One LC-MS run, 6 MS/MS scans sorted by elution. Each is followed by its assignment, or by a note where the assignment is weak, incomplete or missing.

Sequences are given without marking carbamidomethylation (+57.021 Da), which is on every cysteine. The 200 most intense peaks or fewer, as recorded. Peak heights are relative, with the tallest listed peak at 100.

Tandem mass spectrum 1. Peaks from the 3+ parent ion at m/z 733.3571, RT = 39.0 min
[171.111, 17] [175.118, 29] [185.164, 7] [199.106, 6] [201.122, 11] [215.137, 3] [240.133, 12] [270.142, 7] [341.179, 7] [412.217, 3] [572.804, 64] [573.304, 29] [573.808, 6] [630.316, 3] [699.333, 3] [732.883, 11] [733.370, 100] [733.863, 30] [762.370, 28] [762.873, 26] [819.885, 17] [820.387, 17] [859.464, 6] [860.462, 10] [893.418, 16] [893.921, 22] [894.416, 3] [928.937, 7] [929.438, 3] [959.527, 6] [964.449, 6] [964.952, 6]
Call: TPAAAFDYTDGAAEGEVSLRR isolated at M+1
Confidence: good
Could also be: none found
What each peak is: a2 171.111, y1 175.118, b2 199.106, internal SL 201.122, internal PAA 240.133, b3 270.142, b4 341.179, b5 412.217, y11^2+ 572.804, y11^2+ M+1 573.304, y11^2+ M+2 573.808, y12^2+ 630.316, y20^3+ 699.333, y14^2+ 762.370, y14^2+ M+1 762.873, y15^2+ 819.885, y15^2+ M+1 820.387, y16^2+ 893.418, y16^2+ M+1 893.921, y16^2+ M+2 894.416, y17^2+ 928.937, y17^2+ M+1 929.438, y18^2+ 964.449, y18^2+ M+1 964.952

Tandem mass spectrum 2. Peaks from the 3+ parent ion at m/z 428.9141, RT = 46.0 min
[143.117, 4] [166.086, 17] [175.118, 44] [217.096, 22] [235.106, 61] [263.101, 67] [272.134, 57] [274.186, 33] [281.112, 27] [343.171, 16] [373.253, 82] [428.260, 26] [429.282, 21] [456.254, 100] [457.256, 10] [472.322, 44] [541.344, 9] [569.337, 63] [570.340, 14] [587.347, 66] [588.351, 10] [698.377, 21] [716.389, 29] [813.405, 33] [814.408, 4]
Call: RN[+0.9840]ALLEN[+0.9840]VVVR
Confidence: firm
Could also be: none found
What each peak is: y1 175.118, b2 272.134, y2 274.186, b3 343.171, y3 373.253, a4 428.260, b4 456.254, b4 M+1 457.256, y4 472.322, a5 541.344, b5 569.337, b5 M+1 570.340, y5 587.347, y5 M+1 588.351, b6 698.377, y6 716.389, b7 813.405, b7 M+1 814.408

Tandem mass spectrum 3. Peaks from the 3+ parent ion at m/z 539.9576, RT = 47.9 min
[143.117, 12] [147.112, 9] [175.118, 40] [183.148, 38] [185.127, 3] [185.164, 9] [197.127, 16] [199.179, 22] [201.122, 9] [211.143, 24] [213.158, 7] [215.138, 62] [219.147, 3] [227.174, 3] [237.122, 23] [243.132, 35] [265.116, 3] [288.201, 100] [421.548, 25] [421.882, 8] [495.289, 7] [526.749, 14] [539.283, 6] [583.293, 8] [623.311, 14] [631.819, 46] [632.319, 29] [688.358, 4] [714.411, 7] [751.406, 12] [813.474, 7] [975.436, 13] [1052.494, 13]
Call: EIIPLEGN[+0.9840]KGYDIR
Confidence: good
Could also be: none found
What each peak is: y1 175.118, internal IP-28 183.148, internal II-28 199.179, internal IP 211.143, a2 215.138, internal II 227.174, b2 243.132, y2 288.201, y11^3+ 421.548, y11^3+ M+1 421.882, y9^2+ 526.749, y10^2+ 583.293, y5 623.311, y11^2+ 631.819, y11^2+ M+1 632.319, y12^2+ 688.358, y6 751.406, y9 1052.494

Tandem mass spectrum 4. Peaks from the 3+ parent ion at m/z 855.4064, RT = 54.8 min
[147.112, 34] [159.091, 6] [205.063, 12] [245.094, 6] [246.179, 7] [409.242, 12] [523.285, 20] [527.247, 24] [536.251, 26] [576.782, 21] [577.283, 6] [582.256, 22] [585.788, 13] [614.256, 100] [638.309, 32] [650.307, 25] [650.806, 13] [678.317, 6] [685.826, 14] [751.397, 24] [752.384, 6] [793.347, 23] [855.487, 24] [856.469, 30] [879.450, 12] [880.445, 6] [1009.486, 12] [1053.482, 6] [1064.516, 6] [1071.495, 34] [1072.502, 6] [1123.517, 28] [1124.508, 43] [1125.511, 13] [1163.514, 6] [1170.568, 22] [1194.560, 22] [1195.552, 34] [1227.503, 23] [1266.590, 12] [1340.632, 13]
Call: GM[+15.9949]WGPRPTATVEAAN[+0.9840]EQLDNYVK
Confidence: fair
Could also be: GM[+15.9949]WGPRPTATVEAANEQ[+0.9840]LDNYVK, speculative
What each peak is (first sequence): y1 147.112, imm W 159.091, b2 205.063, y2 246.179, y3 409.242, y4 523.285, b10-18^2+ 527.247, b10^2+ 536.251, b11-18^2+ 576.782, b11-18^2+ M+1 577.283, b11^2+ 585.788, y5 638.309, b12^2+ 650.307, b12^2+ M+1 650.806, b13^2+ 685.826, y6 751.397, y7 879.450, y7 M+1 880.445, b10-18 1053.482, b10 1071.495, b10 M+1 1072.502, y9 1123.517, b11 1170.568, y10 1194.560

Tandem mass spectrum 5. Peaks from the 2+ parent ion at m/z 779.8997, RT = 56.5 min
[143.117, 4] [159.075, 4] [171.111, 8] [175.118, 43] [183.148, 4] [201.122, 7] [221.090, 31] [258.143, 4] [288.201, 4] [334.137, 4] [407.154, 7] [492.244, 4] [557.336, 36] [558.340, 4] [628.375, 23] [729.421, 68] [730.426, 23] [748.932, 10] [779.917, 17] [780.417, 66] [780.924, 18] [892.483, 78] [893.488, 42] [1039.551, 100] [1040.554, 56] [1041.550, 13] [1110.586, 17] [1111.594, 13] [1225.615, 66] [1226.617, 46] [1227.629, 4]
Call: YGIN[+0.9840]AFYTAPTAIR
Confidence: good
Could also be: none found
What each peak is: internal GI-28 143.117, internal GI 171.111, y1 175.118, b2 221.090, y2 288.201, internal N[+0.9840]AF 334.137, y5 557.336, y5 M+1 558.340, y6 628.375, y7 729.421, y7 M+1 730.426, y8 892.483, y8 M+1 893.488, y9 1039.551, y9 M+1 1040.554, y9 M+2 1041.550, y10 1110.586, y10 M+1 1111.594, y11 1225.615, y11 M+1 1226.617, y11 M+2 1227.629

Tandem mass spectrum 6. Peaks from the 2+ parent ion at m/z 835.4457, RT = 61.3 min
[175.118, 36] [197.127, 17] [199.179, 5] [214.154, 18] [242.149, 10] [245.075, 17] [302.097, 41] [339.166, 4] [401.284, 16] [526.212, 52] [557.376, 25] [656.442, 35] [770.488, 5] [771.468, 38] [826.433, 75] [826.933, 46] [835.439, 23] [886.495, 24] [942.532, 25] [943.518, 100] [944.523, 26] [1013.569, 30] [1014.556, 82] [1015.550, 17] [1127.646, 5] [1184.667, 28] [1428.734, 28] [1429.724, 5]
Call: QLDEGLAGDN[+0.9840]VGVLLR
Confidence: firm
Could also be: none found
What each peak is: y1 175.118, a2 214.154, b2 242.149, internal DE 245.075, internal DEG 302.097, b3-18 339.166, y3 401.284, b5-17 526.212, y5 557.376, y6 656.442, y7 771.468, p-18^2+ 826.433, p-18^2+ M+1 826.933, p^2+ 835.439, y8 886.495, y9 943.518, y9 M+1 944.523, y10 1014.556, y10 M+1 1015.550, y11 1127.646, y12 1184.667, y14 1428.734

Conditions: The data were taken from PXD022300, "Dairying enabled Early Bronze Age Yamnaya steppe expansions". Experimental condition: organism: Homo sapiens; material: dental calculus (ancient). The enzyme used for digestion was trypsin. Run on Q Exactive HF.